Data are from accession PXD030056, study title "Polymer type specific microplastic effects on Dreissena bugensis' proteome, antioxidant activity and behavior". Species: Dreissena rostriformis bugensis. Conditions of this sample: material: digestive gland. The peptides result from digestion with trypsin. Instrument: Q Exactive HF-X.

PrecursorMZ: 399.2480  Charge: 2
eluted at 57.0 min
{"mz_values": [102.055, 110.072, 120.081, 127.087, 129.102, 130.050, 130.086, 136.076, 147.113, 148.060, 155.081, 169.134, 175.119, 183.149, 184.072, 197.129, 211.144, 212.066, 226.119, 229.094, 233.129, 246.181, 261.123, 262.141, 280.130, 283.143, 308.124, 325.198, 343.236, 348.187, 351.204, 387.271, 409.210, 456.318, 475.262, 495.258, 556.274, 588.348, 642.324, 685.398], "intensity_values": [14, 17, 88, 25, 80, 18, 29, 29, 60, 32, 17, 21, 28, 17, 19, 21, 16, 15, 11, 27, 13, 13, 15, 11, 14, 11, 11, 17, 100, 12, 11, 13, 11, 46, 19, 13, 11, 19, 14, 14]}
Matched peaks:
- y1 +K, 147.113
- y2 +V, 246.181
- y3 +P, 343.236
- y4 +L, 456.318
- b2 +NN, 229.094
- y1-H2O, 129.102
- y1-NH3, 130.086
- b2-NH3, 212.066
Interpretation: NNILPVK, 99%
Calculated mass: 796.4807 Da
Explained intensity: 38%
Bonds covered: 5 of 6
Observed mass: 796.481 Da
Stretches of unproven order: none